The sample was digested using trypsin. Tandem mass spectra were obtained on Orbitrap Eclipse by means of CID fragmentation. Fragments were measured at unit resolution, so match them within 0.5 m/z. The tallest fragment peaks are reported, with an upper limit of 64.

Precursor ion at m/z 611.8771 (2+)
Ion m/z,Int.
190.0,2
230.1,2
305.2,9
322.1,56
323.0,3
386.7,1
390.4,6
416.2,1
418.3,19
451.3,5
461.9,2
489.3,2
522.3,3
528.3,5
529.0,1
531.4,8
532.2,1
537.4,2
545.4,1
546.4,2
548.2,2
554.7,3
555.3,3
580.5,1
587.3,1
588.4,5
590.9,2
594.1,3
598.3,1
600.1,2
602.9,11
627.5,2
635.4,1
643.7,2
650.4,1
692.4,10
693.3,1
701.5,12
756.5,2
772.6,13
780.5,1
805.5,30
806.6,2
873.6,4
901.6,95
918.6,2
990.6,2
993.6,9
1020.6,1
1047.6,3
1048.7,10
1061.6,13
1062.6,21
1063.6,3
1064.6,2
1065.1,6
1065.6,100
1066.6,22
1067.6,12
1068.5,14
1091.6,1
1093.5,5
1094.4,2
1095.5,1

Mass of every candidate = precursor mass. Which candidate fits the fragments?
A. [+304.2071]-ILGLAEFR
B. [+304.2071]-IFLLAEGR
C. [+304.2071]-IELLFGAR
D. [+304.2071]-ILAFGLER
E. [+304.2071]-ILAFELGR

It's A: [+304.2071]-ILGLAEFR.

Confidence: firm, 99%
Explained peaks: 322.1: y2, 451.3: y3, 522.3: y4, 692.4: y6, 805.5: y7, 418.3: b1, 531.4: b2, 588.4: b3, 701.5: b4, 772.6: b5, 901.6: b6, 1048.7: b7, 305.2: y2-NH3, 390.4: a1, 873.6: a6, 602.9: precursor-H2O^2, 532.2: b2+i, 693.3: y6+i, 806.6: y7+i